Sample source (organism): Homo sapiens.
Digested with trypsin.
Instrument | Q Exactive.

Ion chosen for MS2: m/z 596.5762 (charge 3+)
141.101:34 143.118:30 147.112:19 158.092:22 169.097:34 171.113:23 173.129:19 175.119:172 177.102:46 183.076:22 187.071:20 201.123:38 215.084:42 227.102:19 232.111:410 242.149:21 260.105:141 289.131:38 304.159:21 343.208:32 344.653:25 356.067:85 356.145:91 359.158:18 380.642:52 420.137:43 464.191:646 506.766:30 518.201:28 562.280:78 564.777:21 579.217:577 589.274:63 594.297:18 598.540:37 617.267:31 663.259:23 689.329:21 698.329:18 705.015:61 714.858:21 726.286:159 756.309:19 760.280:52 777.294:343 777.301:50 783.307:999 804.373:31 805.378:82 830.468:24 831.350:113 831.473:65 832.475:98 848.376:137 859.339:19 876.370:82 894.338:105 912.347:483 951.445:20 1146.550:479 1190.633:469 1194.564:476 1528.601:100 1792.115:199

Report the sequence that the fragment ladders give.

The precursor is at m/z 596.5762, its charge is 3+, and its neutral mass is 1786.707 Da.

In the y series, reading runs from the C-terminus and begins at water plus a proton (19.018):
y1 175.119: +156.101 = R
y2 304.159: +129.040 = E
y3 464.191: +160.032 = C(+57.02)
y4 579.217: +115.026 = a gap consistent with D
y5 726.286: +147.069 = F
y6 783.307: +57.021 = G
y7 912.347: +129.040 = E
y(n) 1528.601: +616.254 = a gap (residues unknown)
Subtract the last y ion from the whole peptide (MH+): 259.11 = possibly C(+57.02) + V, or M + Q

b series, N-terminal end first, starting from the mass of a proton (1.007):
b2 260.105: +259.098 = possibly C(+57.02) + V, or M + Q
b3 420.137: +160.032 = C(+57.02)
b5 663.259: +243.122 = possibly D + K, or R + S
b6 777.301: +114.042 = N
b7 876.370: +99.069 = V

Partial sequence: [259.098]C[+57.0215][243.122]NVEGF[115.026]C[+57.0215]ER.

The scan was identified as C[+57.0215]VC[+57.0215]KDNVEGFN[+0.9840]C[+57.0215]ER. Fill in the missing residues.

259.098 Da is C[+57.0215]V, whose residues add up to 259.099.
243.122 Da is KD, whose residues add up to 243.122.
115.026 Da is N[+0.9840], whose residues add up to 115.027.
Total: 1786.707 Da calculated, 1786.707 Da from the precursor.

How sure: 0.99
Explained peaks: 158.092: y1-NH3, 175.119: y1, 187.071: EG internal, 232.111: a2, 260.105: b2, 289.131: C[+57.0215]K internal, 304.159: y2, 380.642: b6-NH3++, 420.137: b3, 464.191: y3, 518.201: C[+57.0215]KDN internal, 579.217: y4, 663.259: b5, 726.286: y5, 760.280: b6-NH3, 777.301: b6, 783.307: y6, 848.376: a7, 859.339: b7-NH3, 876.370: b7, 894.338: y7-H2O, 912.347: y7, 1528.601: y12